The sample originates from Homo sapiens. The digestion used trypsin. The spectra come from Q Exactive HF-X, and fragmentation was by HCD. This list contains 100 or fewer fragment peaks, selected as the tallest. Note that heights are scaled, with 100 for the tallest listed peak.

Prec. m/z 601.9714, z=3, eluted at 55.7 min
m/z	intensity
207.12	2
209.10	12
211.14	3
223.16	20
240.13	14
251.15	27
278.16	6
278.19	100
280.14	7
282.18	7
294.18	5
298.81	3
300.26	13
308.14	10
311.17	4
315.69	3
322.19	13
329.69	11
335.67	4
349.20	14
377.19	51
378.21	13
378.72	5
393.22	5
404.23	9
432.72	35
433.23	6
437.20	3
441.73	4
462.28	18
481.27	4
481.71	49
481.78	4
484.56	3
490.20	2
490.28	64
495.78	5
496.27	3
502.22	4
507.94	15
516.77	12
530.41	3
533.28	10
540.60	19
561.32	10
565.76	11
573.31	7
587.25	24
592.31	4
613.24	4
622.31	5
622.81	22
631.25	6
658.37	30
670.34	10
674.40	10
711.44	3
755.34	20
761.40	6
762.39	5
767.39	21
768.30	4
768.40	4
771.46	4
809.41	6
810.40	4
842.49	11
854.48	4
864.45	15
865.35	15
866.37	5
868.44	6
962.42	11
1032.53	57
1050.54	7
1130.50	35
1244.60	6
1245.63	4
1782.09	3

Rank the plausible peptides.
ALPAAHIPAPPHEGS(+79.97)PR(+6.02)
Est. probability: 99%
Next best: nothing close

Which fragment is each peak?
- 278.19: y2 +PR(+6.02)
- 502.22: y4 +GS(+79.97)
- 631.25: y5 +E
- 768.30: y6 +H
- 865.35: y7 +P
- 962.42: y8 +P
- 481.71: y8++
- 1130.50: y10 +PA
- 565.76: y10++
- 622.31: y11++ +I
- 810.40: y15++
- 540.60: y15+++
- 282.18: b3 +ALP
- 561.32: b6 +AAH
- 674.40: b7 +I
- 771.46: b8 +P
- 842.49: b9 +A
- 404.23: y4-H3PO4
- 533.28: y5-H3PO4
- 613.24: y5-H2O
- 670.34: y6-H3PO4
- 335.67: y6-H3PO4++
- 767.39: y7-H3PO4
- 864.45: y8-H3PO4
- 432.72: y8-H3PO4++
- 1032.53: y10-H3PO4
- 516.77: y10-H3PO4++
- 573.31: y11-H3PO4++
- 761.40: y15-H3PO4++
- 209.10: internal-AH
- 211.14: internal-LP
- 223.16: internal-HI-CO
- 240.13: internal-PAA
- 251.15: internal-HI
- 280.14: internal-AAH
- 322.19: internal-AHI
- 377.19: internal-PAAH
- 393.22: internal-AAHI
- 490.28: internal-PAAHI